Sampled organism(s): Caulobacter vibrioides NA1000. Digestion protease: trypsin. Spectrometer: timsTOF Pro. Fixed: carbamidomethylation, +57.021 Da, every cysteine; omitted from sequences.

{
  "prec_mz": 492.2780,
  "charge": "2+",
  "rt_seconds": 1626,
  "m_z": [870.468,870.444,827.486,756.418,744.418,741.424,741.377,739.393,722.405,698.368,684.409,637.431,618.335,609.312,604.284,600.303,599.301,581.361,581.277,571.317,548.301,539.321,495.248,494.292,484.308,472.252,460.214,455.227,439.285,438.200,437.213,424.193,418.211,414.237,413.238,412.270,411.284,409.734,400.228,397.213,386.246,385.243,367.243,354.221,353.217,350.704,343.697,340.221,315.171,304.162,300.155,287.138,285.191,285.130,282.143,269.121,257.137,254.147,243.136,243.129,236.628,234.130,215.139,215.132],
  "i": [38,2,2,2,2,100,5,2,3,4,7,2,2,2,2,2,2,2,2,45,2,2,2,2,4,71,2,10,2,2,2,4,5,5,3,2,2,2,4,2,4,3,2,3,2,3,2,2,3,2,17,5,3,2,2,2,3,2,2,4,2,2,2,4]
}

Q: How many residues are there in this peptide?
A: 9 residues.

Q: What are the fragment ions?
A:
* 304.162 = y(2) +ER
* 472.252 = y(4) +PA
* 236.628 = y(4)++
* 571.317 = y(5) +V
* 684.409 = y(6) +L
* 741.424 = y(7) +G
* 870.468 = y(8) +E
* 243.136 = b(2) +LE
* 300.155 = b(3) +G
* 413.238 = b(4) +L
* 287.138 = y(2)-NH3
* 455.227 = y(4)-NH3
* 282.143 = b(3)-H2O
* 494.292 = b(5)-H2O
* 215.139 = a(2)
* 385.243 = a(4)

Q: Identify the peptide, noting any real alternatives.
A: LEGLVPAER [0.99]

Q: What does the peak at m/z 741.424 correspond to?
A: m/z 741.424 corresponds to y(7), i.e. the last 7 residues (GLVPAER), charge 1+.

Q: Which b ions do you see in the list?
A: b2, b3 and b4.

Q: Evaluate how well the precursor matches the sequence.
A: The m/z calculates to 492.2796, so the error is -3.3 ppm.